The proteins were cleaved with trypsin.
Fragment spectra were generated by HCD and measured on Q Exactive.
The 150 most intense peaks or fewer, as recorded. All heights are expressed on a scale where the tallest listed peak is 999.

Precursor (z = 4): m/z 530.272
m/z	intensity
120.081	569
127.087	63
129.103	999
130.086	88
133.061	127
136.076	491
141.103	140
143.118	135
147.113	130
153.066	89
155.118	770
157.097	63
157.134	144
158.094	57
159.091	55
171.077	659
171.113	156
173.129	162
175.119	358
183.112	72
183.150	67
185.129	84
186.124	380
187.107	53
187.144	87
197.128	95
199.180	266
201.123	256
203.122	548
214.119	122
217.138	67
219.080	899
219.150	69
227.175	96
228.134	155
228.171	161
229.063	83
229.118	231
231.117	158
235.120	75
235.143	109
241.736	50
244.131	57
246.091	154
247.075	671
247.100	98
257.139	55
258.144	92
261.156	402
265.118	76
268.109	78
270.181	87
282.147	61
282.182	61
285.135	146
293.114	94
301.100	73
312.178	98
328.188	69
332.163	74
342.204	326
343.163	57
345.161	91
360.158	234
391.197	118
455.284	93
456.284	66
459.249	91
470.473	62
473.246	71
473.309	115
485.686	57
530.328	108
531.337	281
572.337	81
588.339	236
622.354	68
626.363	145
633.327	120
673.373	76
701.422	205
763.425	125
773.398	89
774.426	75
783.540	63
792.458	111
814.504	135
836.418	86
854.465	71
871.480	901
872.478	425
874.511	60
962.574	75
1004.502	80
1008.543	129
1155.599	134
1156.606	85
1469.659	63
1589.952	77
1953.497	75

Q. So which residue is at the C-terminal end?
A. Arginine [R].

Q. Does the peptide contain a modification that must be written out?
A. Nope.

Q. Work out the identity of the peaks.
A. y(1) at 175.119, y(2) at 312.178, y(3) at 459.249, y(4) at 572.337, y(5) at 673.373, y(6) at 774.426, y(7) at 871.480, y(8) at 1008.543, y(9) at 1155.599, y(12)++ at 773.398, b(2) at 231.117, b(3) at 345.161, y(1)-NH3 at 158.094, y(5)-H2O++ at 328.188, y(7)-NH3 at 854.465, y(10)-H2O++ at 633.327, a(2) at 203.122, int(NVE) at 343.163, int(YVQ) at 391.197, immonium F at 120.081, immonium Y at 136.076, y(7) 13C at 872.478, y(9) 13C at 1156.606

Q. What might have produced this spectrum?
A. VMNVEYVQFHPTTLFHR
P(correct): 0.99
Likely also present: DMLLDLVKN, charge 2, m/z 530.79; its peaks: y(1) at 133.061, b(2) at 247.075, y(2) at 261.156, b(3) at 360.158, b(4) at 473.246, y(4) at 473.309, y(5) at 588.339, y(6) at 701.422, y(7) at 814.504